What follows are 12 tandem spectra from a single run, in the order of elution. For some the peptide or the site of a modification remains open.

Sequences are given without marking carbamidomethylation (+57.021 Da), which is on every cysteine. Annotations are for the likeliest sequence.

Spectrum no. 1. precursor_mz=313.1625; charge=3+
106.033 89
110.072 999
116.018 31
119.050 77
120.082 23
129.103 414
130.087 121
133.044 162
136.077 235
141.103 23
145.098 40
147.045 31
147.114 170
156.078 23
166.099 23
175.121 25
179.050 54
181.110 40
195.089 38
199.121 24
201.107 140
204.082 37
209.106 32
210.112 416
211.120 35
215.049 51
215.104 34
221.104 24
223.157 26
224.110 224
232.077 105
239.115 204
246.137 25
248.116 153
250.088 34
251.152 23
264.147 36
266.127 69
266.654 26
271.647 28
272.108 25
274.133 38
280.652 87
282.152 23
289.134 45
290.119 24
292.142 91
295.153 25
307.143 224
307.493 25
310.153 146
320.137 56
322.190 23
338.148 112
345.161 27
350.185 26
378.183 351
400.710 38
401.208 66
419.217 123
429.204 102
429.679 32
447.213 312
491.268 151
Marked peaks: 110.07 -> Imm-H; 210.11 -> y5^3+; 129.10 -> y1-H2O; 378.18 -> y3; 447.21 -> b4; 224.11 -> b4^2+; 307.14 -> y2; 239.12 -> b2; 147.11 -> y1; 133.04 -> Imm-C(cam); 491.27 -> y4; 310.15 -> b3; 419.22 -> a4; 130.09 -> y1-NH3; 232.08 -> AC internal; 429.20 -> b4-H2O; 292.14 -> b3-H2O; 280.65 -> b5^2+; 289.13 -> y2-H2O; 181.11 -> AH-CO internal; 400.71 -> y7^2+; 204.08 -> AC-CO internal; 211.12 -> a2; 215.10 -> b4-H2O^2+; 209.11 -> AH internal; 271.65 -> b5-H2O^2+; 345.16 -> IAC internal; 350.19 -> y6^2+; 223.16 -> HI-CO internal; 246.14 -> y4^2+; 290.12 -> y2-NH3; 221.10 -> b2-H2O; 251.15 -> HI internal; 322.19 -> AHI internal
Best hit: HTAHIACK - very high
Formula: C39H64N14O11S | Backbone bonds with an ion: 7 of 7

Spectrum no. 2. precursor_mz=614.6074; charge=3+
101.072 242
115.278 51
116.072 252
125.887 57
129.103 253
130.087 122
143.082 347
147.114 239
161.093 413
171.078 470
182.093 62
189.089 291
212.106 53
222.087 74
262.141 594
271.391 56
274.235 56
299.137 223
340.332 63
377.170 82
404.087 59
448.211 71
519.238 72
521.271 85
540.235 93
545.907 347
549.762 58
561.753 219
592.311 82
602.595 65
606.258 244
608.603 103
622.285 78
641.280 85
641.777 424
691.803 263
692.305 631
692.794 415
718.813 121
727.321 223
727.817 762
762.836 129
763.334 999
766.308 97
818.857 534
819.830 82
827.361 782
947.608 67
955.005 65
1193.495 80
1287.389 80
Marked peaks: 763.33 -> y15^2+; 827.36 -> y16^2+; 727.82 -> y14^2+; 692.31 -> y13^2+; 262.14 -> y2; 818.86 -> y16-NH3^2+; 171.08 -> b2-H2O; 641.78 -> y12^2+; 161.09 -> a2; 143.08 -> AA internal; 189.09 -> b2; 129.10 -> y1-H2O; 606.26 -> y11^2+; 101.07 -> Imm-Q; 147.11 -> y1; 299.14 -> b3-H2O; 130.09 -> y1-NH3; 718.81 -> y14-H2O^2+; 608.60 -> precursor-H2O^3+; 766.31 -> y7; 377.17 -> y3; 1193.50 -> y11-H2O; 519.24 -> y5; 448.21 -> y4
Best hit: STQAATASSRN[Deamidated]SCAADDK - very high
Formula: C69H116N24O33S | Backbone bonds with an ion: 12 of 17

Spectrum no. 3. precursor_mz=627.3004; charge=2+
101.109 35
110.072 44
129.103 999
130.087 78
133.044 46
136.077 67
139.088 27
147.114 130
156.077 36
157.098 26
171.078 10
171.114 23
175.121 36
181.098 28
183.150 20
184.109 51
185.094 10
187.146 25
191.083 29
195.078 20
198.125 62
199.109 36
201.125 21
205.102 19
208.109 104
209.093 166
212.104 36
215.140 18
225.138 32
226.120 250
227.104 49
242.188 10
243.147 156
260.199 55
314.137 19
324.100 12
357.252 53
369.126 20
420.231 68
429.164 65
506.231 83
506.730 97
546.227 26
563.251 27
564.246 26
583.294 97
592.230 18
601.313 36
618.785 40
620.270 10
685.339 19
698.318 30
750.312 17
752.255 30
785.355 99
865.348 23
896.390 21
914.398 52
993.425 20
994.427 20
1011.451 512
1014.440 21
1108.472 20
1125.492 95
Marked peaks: 129.10 -> y1-H2O; 1011.45 -> y8; 226.12 -> b2-NH3; 209.09 -> PE-H2O internal; 243.15 -> b2; 147.11 -> y1; 785.36 -> y6; 506.73 -> y8^2+ 13C; 583.29 -> y4; 1125.49 -> y9; 506.23 -> y8^2+; 130.09 -> y1-NH3; 420.23 -> y3; 136.08 -> Imm-Y; 429.16 -> PESN[Deamidated] internal; 260.20 -> y2; 914.40 -> y7; 184.11 -> NP-CO internal; 227.10 -> PE internal; 133.04 -> Imm-C(cam); 618.79 -> precursor-NH3^2+; 199.11 -> PE-CO internal; 212.10 -> NP internal; 101.11 -> a1; 225.14 -> b2-H2O; 698.32 -> y5; 752.26 -> PESN[Deamidated]YC internal; 563.25 -> y9^2+; 896.39 -> y7-H2O; 994.43 -> y8-NH3; 1108.47 -> y9-NH3; 314.14 -> PES internal; 592.23 -> PESN[Deamidated]Y internal; 242.19 -> y2-H2O
Best hit: KNPESN[Deamidated]YCLK - very high
Formula: C53H84N14O19S | Backbone bonds with an ion: 9 of 9

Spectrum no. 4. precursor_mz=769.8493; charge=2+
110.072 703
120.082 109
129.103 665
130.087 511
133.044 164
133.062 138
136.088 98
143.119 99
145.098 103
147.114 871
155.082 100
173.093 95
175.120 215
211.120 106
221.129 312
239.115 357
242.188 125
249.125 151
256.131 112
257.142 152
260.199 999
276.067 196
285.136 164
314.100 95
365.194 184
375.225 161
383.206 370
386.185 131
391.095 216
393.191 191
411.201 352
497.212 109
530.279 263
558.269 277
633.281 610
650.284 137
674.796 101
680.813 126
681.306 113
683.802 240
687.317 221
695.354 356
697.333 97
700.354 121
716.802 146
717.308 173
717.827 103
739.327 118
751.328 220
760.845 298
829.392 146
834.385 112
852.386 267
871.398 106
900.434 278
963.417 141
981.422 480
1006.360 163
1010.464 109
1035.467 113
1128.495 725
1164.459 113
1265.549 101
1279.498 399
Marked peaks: 260.20 -> y2; 147.11 -> y1; 1128.50 -> y9; 110.07 -> Imm-H; 129.10 -> y1-H2O; 633.28 -> y10^2+; 130.09 -> y1-NH3; 981.42 -> y8; 1279.50 -> b11; 383.21 -> a4; 239.12 -> TH internal; 411.20 -> b4; 760.85 -> precursor-H2O^2+; 558.27 -> b5; 852.39 -> y7; 530.28 -> a5; 683.80 -> y11^2+; 687.32 -> b6; 751.33 -> y6; 391.10 -> CDD internal; 276.07 -> CD internal; 393.19 -> b4-H2O; 285.14 -> HF internal; 133.04 -> Imm-C(cam); 375.23 -> y3; 257.14 -> HF-CO internal; 963.42 -> y8-H2O; 650.28 -> y5; 386.19 -> THF internal; 242.19 -> y2-H2O; 1164.46 -> b10; 256.13 -> b3-H2O; 120.08 -> Imm-F; 871.40 -> b8-H2O; 211.12 -> TH-CO internal; 145.10 -> a2; 1265.55 -> y10; 674.80 -> y11-H2O^2+; 155.08 -> b2-H2O; 173.09 -> b2
Best hit: ATTHFETTCDDIK - very high
Formula: C64H99N17O25S | Backbone bonds with an ion: 10 of 12

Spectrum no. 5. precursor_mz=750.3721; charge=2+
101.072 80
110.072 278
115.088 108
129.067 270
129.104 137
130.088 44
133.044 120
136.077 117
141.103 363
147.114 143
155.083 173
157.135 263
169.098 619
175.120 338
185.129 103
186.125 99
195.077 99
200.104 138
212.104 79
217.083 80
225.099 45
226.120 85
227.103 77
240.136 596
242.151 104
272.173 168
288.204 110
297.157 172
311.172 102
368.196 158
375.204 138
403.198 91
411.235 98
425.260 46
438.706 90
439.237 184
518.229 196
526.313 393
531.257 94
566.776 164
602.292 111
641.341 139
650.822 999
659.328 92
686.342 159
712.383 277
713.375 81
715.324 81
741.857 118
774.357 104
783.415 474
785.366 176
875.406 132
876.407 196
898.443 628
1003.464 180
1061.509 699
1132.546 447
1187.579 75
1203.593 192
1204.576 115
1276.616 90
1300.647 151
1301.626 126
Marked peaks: 650.82 -> y12^2+; 1061.51 -> y9; 898.44 -> y8; 169.10 -> AP internal; 240.14 -> AAP internal; 783.42 -> y7; 1132.55 -> y10; 526.31 -> y4; 141.10 -> AP-CO internal; 175.12 -> y1; 110.07 -> Imm-H; 712.38 -> y6; 129.07 -> b2; 518.23 -> PAAYD internal; 1203.59 -> y11; 439.24 -> b6; 297.16 -> b4; 566.78 -> y10^2+; 686.34 -> y13^2+; 368.20 -> b5; 1300.65 -> y12; 641.34 -> y5; 200.10 -> b3; 741.86 -> precursor-NH3^2+; 136.08 -> Imm-Y; 602.29 -> b7; 288.20 -> y2; 311.17 -> AAPA internal; 411.24 -> a6; 531.26 -> y9^2+; 403.20 -> PAAY internal; 217.08 -> DT internal; 101.07 -> a2; 425.26 -> y3
Best hit: GAAPAAYDAADTHLR - very high
Formula: C64H98N20O22 | Backbone bonds with an ion: 13 of 14

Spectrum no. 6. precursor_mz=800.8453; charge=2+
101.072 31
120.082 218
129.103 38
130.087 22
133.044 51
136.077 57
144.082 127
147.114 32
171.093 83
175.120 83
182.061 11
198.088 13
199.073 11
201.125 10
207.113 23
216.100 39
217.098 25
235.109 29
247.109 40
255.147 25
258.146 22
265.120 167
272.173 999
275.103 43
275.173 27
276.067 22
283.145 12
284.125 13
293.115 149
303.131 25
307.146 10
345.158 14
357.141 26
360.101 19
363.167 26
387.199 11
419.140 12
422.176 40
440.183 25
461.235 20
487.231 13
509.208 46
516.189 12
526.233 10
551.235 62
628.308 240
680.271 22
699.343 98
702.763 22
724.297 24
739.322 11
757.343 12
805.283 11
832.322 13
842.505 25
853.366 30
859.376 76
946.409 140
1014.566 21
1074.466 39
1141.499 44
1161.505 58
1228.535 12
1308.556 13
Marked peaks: 272.17 -> y2; 628.31 -> y6; 120.08 -> Imm-F; 265.12 -> a2; 293.12 -> b2; 946.41 -> y9; 699.34 -> y7; 175.12 -> y1; 859.38 -> y8; 1161.51 -> y11; 136.08 -> Imm-Y; 133.04 -> Imm-C(cam); 509.21 -> b4-H2O; 275.10 -> b2-H2O; 422.18 -> b3-H2O; 1074.47 -> y10; 216.10 -> SQ internal; 101.07 -> Imm-Q; 235.11 -> FS internal; 357.14 -> PGSD internal; 363.17 -> FSQ internal; 440.18 -> b3; 303.13 -> SQS internal; 217.10 -> FS-H2O internal; 255.15 -> y2-NH3; 724.30 -> b6-H2O; 207.11 -> FS-CO internal; 345.16 -> FSQ-H2O internal; 1308.56 -> y12; 198.09 -> SQ-H2O internal; 387.20 -> y3; 526.23 -> YFSQ internal
Best hit: EYFSQSCAPGSDPR - very high
Formula: C67H97N19O25S | Backbone bonds with an ion: 10 of 13

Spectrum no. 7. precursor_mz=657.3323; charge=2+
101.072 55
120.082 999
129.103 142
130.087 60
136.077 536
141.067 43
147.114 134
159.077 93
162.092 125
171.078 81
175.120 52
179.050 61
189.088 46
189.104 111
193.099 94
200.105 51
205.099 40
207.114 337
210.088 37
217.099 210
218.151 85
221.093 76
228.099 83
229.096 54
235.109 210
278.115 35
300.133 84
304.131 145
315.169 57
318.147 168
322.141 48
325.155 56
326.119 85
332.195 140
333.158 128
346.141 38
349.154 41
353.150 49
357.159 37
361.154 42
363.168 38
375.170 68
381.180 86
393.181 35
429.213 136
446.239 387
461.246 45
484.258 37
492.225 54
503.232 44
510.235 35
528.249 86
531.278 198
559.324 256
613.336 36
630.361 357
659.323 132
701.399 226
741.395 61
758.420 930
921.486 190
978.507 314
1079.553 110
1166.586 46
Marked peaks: 120.08 -> Imm-F; 758.42 -> y8; 136.08 -> Imm-Y; 446.24 -> y4; 630.36 -> y6; 207.11 -> a2; 978.51 -> y10; 559.32 -> y5; 701.40 -> y7; 217.10 -> b2-H2O; 235.11 -> b2; 531.28 -> y11-H2O^2+; 921.49 -> y9; 318.15 -> b3-H2O; 304.13 -> TGY-H2O internal; 129.10 -> y1-H2O; 332.20 -> y3; 429.21 -> y4-NH3; 147.11 -> y1; 1079.55 -> y11; 193.10 -> GY-CO internal; 159.08 -> TG internal; 218.15 -> y2; 300.13 -> NNA internal; 171.08 -> ST-H2O internal; 221.09 -> GY internal; 375.17 -> b4-H2O; 741.40 -> y8-NH3; 130.09 -> y1-NH3; 315.17 -> y3-NH3; 229.10 -> NN internal; 200.11 -> GAA internal; 322.14 -> TGY internal; 189.09 -> ST internal; 1166.59 -> y12; 461.25 -> y9^2+; 141.07 -> TG-H2O internal; 349.15 -> GYGA internal; 363.17 -> YGAA internal; 613.34 -> y6-NH3; 278.12 -> GYG internal; 393.18 -> b4
Best hit: FSTGYGAAINNAK - very high
Formula: C58H88N16O19 | Backbone bonds with an ion: 12 of 12

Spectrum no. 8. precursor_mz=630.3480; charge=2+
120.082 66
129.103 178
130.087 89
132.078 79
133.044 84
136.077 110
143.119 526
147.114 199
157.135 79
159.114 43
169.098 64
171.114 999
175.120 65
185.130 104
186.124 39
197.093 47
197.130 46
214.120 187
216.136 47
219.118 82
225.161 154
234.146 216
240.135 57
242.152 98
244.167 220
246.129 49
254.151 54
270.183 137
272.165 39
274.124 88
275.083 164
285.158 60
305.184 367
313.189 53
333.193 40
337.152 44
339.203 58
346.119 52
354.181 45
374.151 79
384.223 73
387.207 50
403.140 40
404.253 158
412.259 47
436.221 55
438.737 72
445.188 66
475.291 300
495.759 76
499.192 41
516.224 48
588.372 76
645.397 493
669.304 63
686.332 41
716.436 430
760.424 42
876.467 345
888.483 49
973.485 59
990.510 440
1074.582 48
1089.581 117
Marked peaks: 171.11 -> b2; 143.12 -> a2; 645.40 -> y7; 990.51 -> y10; 716.44 -> y8; 305.18 -> y3; 876.47 -> y9; 475.29 -> y5; 234.15 -> y2; 147.11 -> y1; 214.12 -> VN internal; 129.10 -> y1-H2O; 275.08 -> NC internal; 404.25 -> y4; 270.18 -> b3; 1089.58 -> y11; 185.13 -> IA internal; 242.15 -> AGI internal; 130.09 -> y1-NH3; 133.04 -> Imm-C(cam); 157.14 -> IA-CO internal; 374.15 -> VNC internal; 588.37 -> y6; 495.76 -> y10^2+; 384.22 -> b4; 438.74 -> y9^2+; 445.19 -> AVNC internal; 285.16 -> AVN internal; 973.49 -> y10-NH3; 313.19 -> AGIA internal; 346.12 -> NCA internal; 216.14 -> y2-H2O; 403.14 -> NCAG internal; 186.12 -> VN-CO internal
Best hit: VAVNCAGIAVASK - very high
Formula: C53H94N16O17S | Backbone bonds with an ion: 11 of 12

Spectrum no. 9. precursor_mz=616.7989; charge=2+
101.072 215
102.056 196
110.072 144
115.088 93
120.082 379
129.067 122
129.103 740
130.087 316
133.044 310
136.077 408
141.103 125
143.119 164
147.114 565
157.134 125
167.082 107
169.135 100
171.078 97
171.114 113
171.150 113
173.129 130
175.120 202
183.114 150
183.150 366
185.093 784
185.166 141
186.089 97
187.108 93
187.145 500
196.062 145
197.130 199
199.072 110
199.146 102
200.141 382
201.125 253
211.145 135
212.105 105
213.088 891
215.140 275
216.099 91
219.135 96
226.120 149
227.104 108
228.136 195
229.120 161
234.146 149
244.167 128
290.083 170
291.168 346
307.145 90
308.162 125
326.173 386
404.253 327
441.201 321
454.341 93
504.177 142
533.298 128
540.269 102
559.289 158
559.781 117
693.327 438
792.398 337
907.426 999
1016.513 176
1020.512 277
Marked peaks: 907.43 -> y8; 213.09 -> b2; 185.09 -> a2; 129.10 -> y1-H2O; 147.11 -> y1; 693.33 -> y6; 326.17 -> b3; 183.15 -> PI-CO internal; 291.17 -> y3; 792.40 -> y7; 404.25 -> y4; 441.20 -> b4; 130.09 -> y1-NH3; 133.04 -> Imm-C(cam); 1020.51 -> y9; 201.13 -> ID-CO internal; 102.06 -> Imm-E; 290.08 -> CE internal; 143.12 -> IG-CO internal; 229.12 -> ID internal; 559.29 -> y10^2+; 234.15 -> y2; 504.18 -> DVCE internal; 211.15 -> PI internal; 533.30 -> y5; 308.16 -> b3-H2O; 171.11 -> IG internal; 540.27 -> b5
Best hit: DPIDVCEIGSK - very high
Formula: C51H85N13O20S | Backbone bonds with an ion: 10 of 10

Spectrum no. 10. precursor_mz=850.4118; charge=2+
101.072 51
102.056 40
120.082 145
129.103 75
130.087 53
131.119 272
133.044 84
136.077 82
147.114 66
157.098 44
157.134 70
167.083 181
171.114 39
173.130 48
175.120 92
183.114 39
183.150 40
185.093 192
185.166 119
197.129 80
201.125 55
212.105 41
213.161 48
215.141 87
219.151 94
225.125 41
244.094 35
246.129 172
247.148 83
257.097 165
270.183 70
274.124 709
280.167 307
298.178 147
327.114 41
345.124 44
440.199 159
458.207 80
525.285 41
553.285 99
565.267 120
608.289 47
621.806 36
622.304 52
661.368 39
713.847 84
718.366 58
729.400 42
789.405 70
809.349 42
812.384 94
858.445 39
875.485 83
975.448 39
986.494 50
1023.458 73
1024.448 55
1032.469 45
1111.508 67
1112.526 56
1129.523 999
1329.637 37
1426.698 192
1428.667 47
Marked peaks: 1129.52 -> y11; 274.12 -> b2; 280.17 -> PSI-H2O internal; 185.09 -> PS internal; 1426.70 -> y14; 167.08 -> PS-H2O internal; 246.13 -> a2; 440.20 -> b4-H2O; 298.18 -> PSI internal; 120.08 -> Imm-F; 565.27 -> y11^2+; 553.29 -> b5-H2O; 812.38 -> y8; 133.04 -> Imm-C(cam); 713.85 -> y14^2+; 136.08 -> Imm-Y; 458.21 -> b4; 129.10 -> y1-H2O; 1111.51 -> y11-H2O; 147.11 -> y1; 201.13 -> SI internal; 130.09 -> y1-NH3; 622.30 -> y12^2+ 13C; 173.13 -> SI-CO internal; 608.29 -> y6; 1032.47 -> y10; 345.12 -> CPS internal; 157.10 -> PS-CO internal; 327.11 -> CPS-H2O internal; 102.06 -> Imm-E; 975.45 -> y9; 183.11 -> SI-H2O internal; 1329.64 -> y13; 621.81 -> y12^2+
Best hit: ICPSIPGYGFSEASSK - very high
Formula: C75H114N18O25S | Backbone bonds with an ion: 9 of 15

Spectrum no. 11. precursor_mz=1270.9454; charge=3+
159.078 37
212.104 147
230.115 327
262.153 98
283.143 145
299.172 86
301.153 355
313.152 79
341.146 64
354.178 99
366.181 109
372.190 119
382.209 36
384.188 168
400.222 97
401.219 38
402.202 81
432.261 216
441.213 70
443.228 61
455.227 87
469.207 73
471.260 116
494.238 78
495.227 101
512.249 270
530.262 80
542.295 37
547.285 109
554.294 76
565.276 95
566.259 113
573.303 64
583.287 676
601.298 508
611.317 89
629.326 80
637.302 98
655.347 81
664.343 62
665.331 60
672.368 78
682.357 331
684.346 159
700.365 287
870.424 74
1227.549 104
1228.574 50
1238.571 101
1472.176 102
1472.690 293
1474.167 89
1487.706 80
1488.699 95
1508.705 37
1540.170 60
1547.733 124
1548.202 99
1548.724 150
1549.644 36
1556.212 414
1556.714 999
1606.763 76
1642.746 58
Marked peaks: 1556.71 -> y26^2+ 13C; 583.29 -> b7-H2O; 601.30 -> b7; 1556.21 -> y26^2+; 301.15 -> b4; 682.36 -> b8-H2O; 230.12 -> b3; 700.37 -> b8; 512.25 -> b6-H2O; 432.26 -> y4; 384.19 -> b5-H2O; 684.35 -> y6; 212.10 -> b3-H2O; 283.14 -> b4-H2O; 1547.73 -> y26-NH3^2+; 372.19 -> AATQ internal; 547.29 -> y5; 1227.55 -> y10; 1472.18 -> y24^2+; 1238.57 -> y20^2+; 354.18 -> QQP internal; 262.15 -> y2; 400.22 -> TQAV internal; 565.28 -> PNQQP internal; 1488.70 -> y12 13C; 299.17 -> QAV internal; 402.20 -> b5; 1487.71 -> y12; 530.26 -> b6; 672.37 -> a8; 870.42 -> y7; 573.30 -> a7; 159.08 -> b2
Best hit: SAAATQAVPAPNQQPEVFCN[Deamidated]QIFINNEWHDAVSR - low or SAAATQAVPAPNQQPEVFCNQ[Deamidated]IFINNEWHDAVSR - very low
Same sequence; the site is what is uncertain.

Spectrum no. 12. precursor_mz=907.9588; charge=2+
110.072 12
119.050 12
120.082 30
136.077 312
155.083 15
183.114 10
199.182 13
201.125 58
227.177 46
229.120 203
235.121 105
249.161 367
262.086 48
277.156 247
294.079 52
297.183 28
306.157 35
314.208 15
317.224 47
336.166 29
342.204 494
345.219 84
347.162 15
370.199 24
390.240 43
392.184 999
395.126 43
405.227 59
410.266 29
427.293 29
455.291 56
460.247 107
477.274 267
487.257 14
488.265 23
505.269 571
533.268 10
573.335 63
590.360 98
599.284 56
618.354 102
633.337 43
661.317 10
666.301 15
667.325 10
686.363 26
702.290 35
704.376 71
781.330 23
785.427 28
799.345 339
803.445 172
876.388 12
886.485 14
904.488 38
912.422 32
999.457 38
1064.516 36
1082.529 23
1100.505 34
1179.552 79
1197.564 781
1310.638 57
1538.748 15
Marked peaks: 392.18 -> b3; 1197.56 -> y11; 505.27 -> b4; 342.20 -> IDL internal; 249.16 -> a2; 799.35 -> y7; 136.08 -> Imm-Y; 477.27 -> a4; 277.16 -> b2; 229.12 -> ID internal; 235.12 -> PH internal; 618.35 -> b5; 590.36 -> a5; 1179.55 -> y11-H2O; 405.23 -> PHAV internal; 201.13 -> SL internal; 1310.64 -> y12; 599.28 -> y11^2+; 455.29 -> IDLI internal; 294.08 -> y2; 262.09 -> TC internal; 227.18 -> LI internal; 633.34 -> PTSLPH internal; 395.13 -> y3; 999.46 -> y9; 702.29 -> y6; 306.16 -> PHA internal; 1100.51 -> y10; 912.42 -> y8; 781.33 -> y7-H2O; 1538.75 -> y14; 487.26 -> b4-H2O; 199.18 -> LI-CO internal; 110.07 -> Imm-H; 183.11 -> SL-H2O internal
Best hit: YIDLIPTSLPHAVTCD - low or YIDLLPTSLPHAVTCD - low
The I/L forms fit the peaks equally well.

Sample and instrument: Species sampled: Homo sapiens. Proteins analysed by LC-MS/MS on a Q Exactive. Conditions of this sample: method: Q Exactive, LC-MS/MS. Fragmentation mode: HCD.